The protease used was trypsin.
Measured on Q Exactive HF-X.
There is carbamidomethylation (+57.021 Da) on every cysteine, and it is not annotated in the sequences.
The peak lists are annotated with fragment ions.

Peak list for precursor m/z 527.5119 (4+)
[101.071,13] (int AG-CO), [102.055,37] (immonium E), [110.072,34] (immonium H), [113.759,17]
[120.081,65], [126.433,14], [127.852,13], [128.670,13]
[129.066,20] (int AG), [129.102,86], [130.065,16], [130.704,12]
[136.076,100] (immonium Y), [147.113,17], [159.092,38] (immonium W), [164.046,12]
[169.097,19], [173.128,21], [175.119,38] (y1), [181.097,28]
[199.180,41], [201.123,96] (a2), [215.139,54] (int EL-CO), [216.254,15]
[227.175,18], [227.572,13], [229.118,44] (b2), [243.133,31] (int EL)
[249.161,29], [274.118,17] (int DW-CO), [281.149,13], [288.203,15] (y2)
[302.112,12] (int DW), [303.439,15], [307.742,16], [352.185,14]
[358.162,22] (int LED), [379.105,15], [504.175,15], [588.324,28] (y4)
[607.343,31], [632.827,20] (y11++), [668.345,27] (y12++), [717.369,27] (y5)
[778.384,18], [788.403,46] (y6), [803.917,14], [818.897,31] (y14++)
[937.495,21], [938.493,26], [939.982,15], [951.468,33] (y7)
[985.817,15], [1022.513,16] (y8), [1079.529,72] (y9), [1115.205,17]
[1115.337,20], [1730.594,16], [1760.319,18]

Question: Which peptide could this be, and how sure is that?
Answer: {"VELEDWAGKGAYAEYHLR": "99%"}

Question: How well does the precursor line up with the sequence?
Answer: theoretical_mz=527.5115; error=+0.7 ppm.

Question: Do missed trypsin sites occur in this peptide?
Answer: Missed sites: 1, after K9.

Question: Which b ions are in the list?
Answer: b2.